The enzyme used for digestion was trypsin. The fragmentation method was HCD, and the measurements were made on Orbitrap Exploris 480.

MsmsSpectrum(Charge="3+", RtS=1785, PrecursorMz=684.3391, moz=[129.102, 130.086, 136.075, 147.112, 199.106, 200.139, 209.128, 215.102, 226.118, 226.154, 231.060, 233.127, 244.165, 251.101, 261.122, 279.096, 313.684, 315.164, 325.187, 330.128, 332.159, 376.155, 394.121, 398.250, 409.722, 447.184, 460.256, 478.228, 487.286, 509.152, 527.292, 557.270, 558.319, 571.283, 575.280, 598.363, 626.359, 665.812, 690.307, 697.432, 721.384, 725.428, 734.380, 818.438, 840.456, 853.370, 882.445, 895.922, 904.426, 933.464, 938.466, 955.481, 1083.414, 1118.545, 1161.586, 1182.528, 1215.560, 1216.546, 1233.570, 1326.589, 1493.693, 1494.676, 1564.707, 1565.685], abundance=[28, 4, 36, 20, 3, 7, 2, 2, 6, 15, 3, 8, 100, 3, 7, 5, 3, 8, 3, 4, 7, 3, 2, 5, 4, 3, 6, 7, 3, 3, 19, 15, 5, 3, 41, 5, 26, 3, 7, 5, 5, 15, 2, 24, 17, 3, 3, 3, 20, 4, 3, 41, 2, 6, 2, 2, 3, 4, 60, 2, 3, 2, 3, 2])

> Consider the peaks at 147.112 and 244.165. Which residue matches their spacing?
Observed difference: 97.053. Matching residue: proline (P). Residue mass: 97.053.

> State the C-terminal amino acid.
Lysine, symbol K.

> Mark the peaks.
147.112 → y(1)
244.165 → y(2)
487.286 → y(4)
558.319 → y(5)
721.384 → y(6)
818.438 → y(7)
409.722 → y(7)^2
933.464 → y(8)
1326.589 → y(11)
398.250 → b(3)
527.292 → b(4)
626.359 → b(5)
313.684 → b(5)^2
725.428 → b(6)
840.456 → b(7)
955.481 → b(8)
1118.545 → b(9)
1233.570 → b(10)
665.812 → b(11)^2
1493.693 → b(12)
904.426 → b(15)^2
129.102 → y(1)-H2O
130.086 → y(1)-NH3
226.154 → y(2)-H2O
1215.560 → b(10)-H2O
1216.546 → b(10)-NH3
598.363 → a(5)
697.432 → a(6)
200.139 → AK internal
215.102 → VD internal
231.060 → DD internal
233.127 → PY-CO internal
251.101 → DY-CO internal
261.122 → PY internal
279.096 → DY internal
315.164 → AKD internal
330.128 → VDD internal
332.159 → PYA internal
394.121 → DDY internal
447.184 → DPYA internal
460.256 → PYAK internal
478.228 → YAKD internal
509.152 → DDYD internal
575.280 → PYAKD internal
136.075 → imm(Y)

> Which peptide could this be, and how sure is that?
RIQEVVDDYDPYAKDPK
Conf.: almost certain, 99%
Alternatives: none in contention

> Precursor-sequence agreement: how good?
From the calculated m/z, 684.3409, an error of -2.6 ppm follows.

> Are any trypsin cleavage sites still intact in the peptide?
The count is 2, after R1 and K14.

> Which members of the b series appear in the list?
b3, b4, b5, b6, b7, b8, b9, b10, b11, b12 and b15.